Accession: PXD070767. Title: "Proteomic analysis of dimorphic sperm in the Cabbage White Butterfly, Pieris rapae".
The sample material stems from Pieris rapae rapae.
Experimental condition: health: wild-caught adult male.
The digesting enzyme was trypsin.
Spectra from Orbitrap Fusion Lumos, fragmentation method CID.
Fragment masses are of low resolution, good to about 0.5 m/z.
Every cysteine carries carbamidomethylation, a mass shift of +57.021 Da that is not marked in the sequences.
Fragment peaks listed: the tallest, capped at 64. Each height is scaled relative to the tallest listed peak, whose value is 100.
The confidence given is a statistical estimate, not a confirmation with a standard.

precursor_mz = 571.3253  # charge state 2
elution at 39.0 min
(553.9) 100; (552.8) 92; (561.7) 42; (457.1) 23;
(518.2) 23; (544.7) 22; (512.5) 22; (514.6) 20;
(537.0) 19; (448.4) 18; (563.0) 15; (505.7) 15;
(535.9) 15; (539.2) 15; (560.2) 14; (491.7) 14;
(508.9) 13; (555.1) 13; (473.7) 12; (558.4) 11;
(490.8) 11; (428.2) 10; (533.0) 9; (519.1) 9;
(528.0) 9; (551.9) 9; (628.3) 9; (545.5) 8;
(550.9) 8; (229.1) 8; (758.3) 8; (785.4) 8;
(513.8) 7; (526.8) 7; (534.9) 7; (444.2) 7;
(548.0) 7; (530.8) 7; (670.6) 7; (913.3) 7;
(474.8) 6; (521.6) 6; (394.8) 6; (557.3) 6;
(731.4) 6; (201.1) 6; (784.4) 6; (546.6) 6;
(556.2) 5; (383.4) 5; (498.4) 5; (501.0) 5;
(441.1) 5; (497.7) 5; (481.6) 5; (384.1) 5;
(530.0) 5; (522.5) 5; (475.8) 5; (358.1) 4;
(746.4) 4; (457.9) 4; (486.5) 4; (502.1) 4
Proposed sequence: VEEVKEPALK, high, 90%
Chemical formula: C51H88N12O17; Calculated monoisotopic mass: 1140.6390 Da; Precursor mass error: -2.6 ppm; Intensity explained: 7%; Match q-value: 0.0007; Residues the ladder does not order: V1-E2, K5-E6, P7-K10
Fragment ions: 457.1 -> b4, 428.2 -> y4, 229.1 -> b2, 201.1 -> a2, 784.4 -> y7, 358.1 -> b3